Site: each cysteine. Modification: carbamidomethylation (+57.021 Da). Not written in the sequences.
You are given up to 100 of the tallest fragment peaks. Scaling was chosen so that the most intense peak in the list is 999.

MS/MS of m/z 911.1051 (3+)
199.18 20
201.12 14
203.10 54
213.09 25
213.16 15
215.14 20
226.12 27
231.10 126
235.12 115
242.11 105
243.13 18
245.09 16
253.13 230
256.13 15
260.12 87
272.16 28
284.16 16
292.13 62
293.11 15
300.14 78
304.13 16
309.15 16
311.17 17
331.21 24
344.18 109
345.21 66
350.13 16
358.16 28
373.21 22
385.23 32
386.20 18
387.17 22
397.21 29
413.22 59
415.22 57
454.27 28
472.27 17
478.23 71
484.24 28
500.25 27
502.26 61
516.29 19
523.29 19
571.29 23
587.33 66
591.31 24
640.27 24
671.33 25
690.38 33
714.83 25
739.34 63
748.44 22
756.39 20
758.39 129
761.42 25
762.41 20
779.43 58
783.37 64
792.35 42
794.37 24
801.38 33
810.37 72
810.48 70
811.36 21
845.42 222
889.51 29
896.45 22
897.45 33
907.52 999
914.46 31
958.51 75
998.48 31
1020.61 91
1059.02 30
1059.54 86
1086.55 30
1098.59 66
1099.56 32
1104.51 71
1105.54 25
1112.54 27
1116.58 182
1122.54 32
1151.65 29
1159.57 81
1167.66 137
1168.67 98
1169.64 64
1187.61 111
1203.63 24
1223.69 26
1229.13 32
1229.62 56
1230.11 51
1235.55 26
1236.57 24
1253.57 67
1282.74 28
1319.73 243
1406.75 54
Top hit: EIMEHVAPAGSMYQAGTLSGNPLAMR, probability 0.90
Modifications: none
Theoretical neutral mass: 2730.2928 Da
Precursor error: +0.3 ppm
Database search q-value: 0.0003
From protein: glutamate-1-semialdehyde 2,1-aminomutase (PANT1444_LOCUS16460, A0A7S0F5C6)
Residues: 328-353
Measured neutral mass: 2730.293 Da
Order not fixed by the main ion series: E1-I2, M3-H5, A7-M12, Y13-Q14, G16-T17, G20-N21, P22-R26
Assignments: y5 (587.33), y7 (758.39), y8 (845.42), y9 (958.51), y11 (1116.58), y12 (1187.61), b2 (243.13), b5 (640.27), b6 (739.34), b12 (1253.57), y4-H2O (472.27), y11-NH3 (1099.56), y24-NH3^2 (1236.57), b11-H2O (1104.51), b12-H2O (1235.55), a2 (215.14), int PAG (226.12), int GTL (272.16), int PLAM (413.22)

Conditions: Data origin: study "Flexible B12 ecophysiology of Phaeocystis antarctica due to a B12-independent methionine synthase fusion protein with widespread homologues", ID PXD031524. The material is from Phaeocystis antarctica. Digestion protease: trypsin. MS instrument: Q Exactive.